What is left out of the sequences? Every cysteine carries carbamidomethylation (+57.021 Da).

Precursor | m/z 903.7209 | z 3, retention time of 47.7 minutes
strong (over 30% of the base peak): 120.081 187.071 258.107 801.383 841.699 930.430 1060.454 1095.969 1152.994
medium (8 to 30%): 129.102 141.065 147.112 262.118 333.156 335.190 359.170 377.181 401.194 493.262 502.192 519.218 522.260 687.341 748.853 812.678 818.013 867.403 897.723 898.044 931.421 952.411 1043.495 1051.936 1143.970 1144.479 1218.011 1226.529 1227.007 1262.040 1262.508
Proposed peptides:
#1 ADAFNASESRDDEEELENGHSASTK, high, 99%
PTMs: none
Calculated monoisotopic mass: 2708.1434 Da
Explained intensity: 86%
Backbone bonds with an ion: 13 of 24
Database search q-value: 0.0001
Fragment assignments: 120.08: immonium F | 129.10: y1-H2O | 147.11: y1 | 187.07: b2 | 258.11: b3 | 262.12: int FN | 333.16: int AFN | 335.19: y3 | 401.19: y8++ | 493.26: y5 | 502.19: b5-NH3 | 519.22: b5 | 522.26: y10++ | 687.34: y7 | 801.38: y8 | 841.70: y23+++ | 897.72: prec-H2O+++ | 898.04: prec-NH3+++ | 930.43: y9 | 952.41: y17++ | 1043.50: y10 | 1051.94: y19-NH3++ | 1060.45: y19++ | 1095.97: y20++ | 1143.97: b21-NH3++ | 1144.48: y21-NH3++ | 1152.99: y21++ | 1218.01: y22-NH3++ | 1226.53: y22++ | 1262.04: y23++ | 1262.51: b12-NH3

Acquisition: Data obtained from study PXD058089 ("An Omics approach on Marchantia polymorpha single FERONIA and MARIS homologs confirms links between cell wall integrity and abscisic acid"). The sample material stems from Marchantia polymorpha. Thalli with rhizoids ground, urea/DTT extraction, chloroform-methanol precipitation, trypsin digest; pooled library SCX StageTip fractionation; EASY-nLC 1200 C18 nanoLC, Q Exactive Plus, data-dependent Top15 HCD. Experimental condition: run type: fraction series; material: thallus with rhizoids; pooled conditions: Tak-1, Tak-2, Mpfer-1, Mpmri-1; extract: strong cation exchange fractionation; fraction: SCX fraction 6. For digestion, trypsin was used. The mass spectrometer used was Q Exactive Plus, with HCD as the fragmentation method.